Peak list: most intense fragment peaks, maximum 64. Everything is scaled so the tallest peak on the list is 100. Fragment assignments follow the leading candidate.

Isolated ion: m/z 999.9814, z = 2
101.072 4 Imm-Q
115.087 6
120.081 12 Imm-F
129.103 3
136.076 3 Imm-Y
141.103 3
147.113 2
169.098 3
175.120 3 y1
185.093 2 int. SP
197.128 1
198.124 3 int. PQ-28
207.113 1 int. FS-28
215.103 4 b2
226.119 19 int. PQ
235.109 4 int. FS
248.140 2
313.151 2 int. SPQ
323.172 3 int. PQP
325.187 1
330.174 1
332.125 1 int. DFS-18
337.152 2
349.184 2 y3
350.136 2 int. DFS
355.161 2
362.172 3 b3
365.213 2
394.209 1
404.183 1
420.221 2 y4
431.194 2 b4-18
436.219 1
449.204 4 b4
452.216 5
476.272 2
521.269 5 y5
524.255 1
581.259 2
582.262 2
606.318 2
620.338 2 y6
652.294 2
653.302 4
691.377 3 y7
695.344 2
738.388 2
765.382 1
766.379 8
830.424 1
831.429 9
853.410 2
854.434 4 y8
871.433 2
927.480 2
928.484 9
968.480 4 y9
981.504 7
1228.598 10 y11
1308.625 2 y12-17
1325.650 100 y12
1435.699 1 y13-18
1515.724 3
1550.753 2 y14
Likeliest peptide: VDFSPQPPYNYAVTASSR (prob. 0.99)
PTMs: none | Calculated mass: 1997.9483 Da | Source protein: U3 small nucleolar RNA-associated protein 15 homolog (UTP15, Q8TED0) | Organism: Homo sapiens

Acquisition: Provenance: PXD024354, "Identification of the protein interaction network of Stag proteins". In terms of species, the sample is from Homo sapiens. Experimental condition: strain: HCT116 RAD21-mAID-mClover OsTIR1; material: chromatin-bound protein immunoprecipitate. The peptides come from proteins digested with trypsin. The peptides were measured on Q Exactive. Processing: isotope clusters collapsed and converted to charge 1; other peaks left as measured.